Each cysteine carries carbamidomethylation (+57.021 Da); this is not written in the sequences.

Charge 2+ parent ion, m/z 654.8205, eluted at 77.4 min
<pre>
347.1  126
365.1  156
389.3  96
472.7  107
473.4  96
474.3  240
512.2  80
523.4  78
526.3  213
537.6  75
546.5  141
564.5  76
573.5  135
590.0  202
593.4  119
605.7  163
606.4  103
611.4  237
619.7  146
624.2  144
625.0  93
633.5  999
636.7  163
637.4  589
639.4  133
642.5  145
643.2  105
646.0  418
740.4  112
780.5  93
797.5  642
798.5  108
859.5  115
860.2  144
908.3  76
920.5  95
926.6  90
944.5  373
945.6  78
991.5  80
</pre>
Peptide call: [+43.0058]-SSFFGTLHANGK, 70%
Explained peaks:
* 347.1 = b3-H2O
* 365.1 = b3
* 389.3 = y4
* 472.7 = y9²⁺
* 512.2 = b4
* 526.3 = y5
* 546.5 = y10²⁺
* 590.0 = y11²⁺
* 639.4 = y6
* 646.0 = prec-H2O²⁺
* 740.4 = y7
* 797.5 = y8
* 798.5 = y8 13C
* 920.5 = b8
* 944.5 = y9
* 945.6 = y9 13C
* 991.5 = b9

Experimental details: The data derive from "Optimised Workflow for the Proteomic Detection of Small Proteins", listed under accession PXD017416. The sample derives from Bacillus subtilis subsp. subtilis str. 168. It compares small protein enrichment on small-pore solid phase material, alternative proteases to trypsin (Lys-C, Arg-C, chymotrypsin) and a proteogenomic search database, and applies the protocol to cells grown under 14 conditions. The sample: strain: 168 trp+; material: cells; extract: Lys-C digest; method: LTQ Orbitrap Elite, CID. The proteins underwent trypsin digestion. Peptides were fragmented with CID. Fragment m/z values are accurate only to about 0.5.